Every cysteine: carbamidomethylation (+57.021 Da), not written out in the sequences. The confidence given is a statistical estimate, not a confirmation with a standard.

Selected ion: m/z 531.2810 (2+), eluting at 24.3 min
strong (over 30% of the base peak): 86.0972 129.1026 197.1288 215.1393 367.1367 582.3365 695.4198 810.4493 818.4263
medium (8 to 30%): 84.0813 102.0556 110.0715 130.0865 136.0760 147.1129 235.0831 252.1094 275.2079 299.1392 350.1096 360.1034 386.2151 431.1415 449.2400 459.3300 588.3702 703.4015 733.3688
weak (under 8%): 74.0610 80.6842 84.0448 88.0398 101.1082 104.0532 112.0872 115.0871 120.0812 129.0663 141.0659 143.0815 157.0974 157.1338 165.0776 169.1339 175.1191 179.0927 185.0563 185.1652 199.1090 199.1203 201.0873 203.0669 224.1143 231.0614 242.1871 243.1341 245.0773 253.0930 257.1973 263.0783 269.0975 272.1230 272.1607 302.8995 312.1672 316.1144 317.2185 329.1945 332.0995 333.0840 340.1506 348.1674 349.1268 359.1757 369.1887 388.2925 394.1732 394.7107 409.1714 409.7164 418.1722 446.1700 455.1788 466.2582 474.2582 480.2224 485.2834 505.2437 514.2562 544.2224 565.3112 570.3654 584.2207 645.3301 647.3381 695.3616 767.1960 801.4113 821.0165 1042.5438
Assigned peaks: 175.1191 y1 +R | 329.1945 y3 +PG | 386.2151 y4 +G | 485.2834 y5 +V | 582.3365 y6 +P | 695.4198 y7 +I | 810.4493 y8 +D | 474.2582 y9++ +H | 252.1094 b2 +NH | 367.1367 b3 +D | 480.2224 b4 +I | 733.3688 b7 +PVG | 312.1672 y3-NH3 | 369.1887 y4-NH3 | 565.3112 y6-NH3 | 235.0831 b2-NH3 | 349.1268 b3-H2O | 350.1096 b3-NH3 | 224.1143 a2 | 129.1026 int VG-CO | 157.0974 int VG | 169.1339 int PV-CO | 197.1288 int PV | 253.0930 int HD | 86.0972 Imm-L/I | 88.0398 Imm-D | 110.0715 Imm-H | 112.0872 Imm-R-NH3
Best candidate: NHDIPVGPGR, confident, 99%
Modifications: none
From protein: DNA polymerase III subunit alpha (dnaE, A0A0B7GS92)
Residues: 349-358
Residues the ladder does not order: P8-G9

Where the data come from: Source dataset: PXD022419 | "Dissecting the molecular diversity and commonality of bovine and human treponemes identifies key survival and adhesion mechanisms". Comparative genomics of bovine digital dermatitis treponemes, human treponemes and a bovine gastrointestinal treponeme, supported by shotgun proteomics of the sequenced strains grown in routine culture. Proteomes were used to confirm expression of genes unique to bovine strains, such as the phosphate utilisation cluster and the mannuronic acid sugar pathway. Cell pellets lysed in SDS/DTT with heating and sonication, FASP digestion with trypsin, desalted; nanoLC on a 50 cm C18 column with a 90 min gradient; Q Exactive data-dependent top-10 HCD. Sample conditions: organism: Treponema phagedenis; material: cell pellet. Digestion protease: trypsin. Run on Q Exactive.